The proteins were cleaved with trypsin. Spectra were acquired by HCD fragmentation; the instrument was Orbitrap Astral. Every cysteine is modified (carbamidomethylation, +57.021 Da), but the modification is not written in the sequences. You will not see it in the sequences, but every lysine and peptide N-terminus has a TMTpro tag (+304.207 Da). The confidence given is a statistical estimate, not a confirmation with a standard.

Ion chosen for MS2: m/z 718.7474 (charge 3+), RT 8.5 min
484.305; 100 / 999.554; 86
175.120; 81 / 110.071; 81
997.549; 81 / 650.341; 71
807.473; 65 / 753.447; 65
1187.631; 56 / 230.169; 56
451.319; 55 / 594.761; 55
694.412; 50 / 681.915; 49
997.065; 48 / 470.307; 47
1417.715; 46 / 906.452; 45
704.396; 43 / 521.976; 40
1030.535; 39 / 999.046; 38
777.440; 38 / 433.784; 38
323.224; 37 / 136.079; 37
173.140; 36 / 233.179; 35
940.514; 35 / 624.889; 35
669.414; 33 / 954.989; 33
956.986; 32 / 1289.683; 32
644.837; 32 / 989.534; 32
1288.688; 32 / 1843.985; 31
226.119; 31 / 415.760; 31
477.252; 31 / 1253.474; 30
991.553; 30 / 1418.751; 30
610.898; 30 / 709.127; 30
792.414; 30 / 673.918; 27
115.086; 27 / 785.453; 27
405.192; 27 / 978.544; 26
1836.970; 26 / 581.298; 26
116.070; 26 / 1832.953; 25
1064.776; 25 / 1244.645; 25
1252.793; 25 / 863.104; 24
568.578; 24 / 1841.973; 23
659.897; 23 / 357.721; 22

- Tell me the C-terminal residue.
  It is arginine (R).

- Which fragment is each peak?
  484.305  b3(2+)
175.120  y1
650.341  y5
1187.631  y11
681.915  b7(2+)
1417.715  y13
906.452  y8
433.784  b2(2+)
624.889  b6(2+)
1289.683  y12 M+1
644.837  y12(2+)
1288.688  y12
792.414  y7
405.192  int(AFW)

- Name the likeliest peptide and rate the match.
    KETPLANAAFWAAR	0.99

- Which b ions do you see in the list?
  b2, b3, b6 and b7.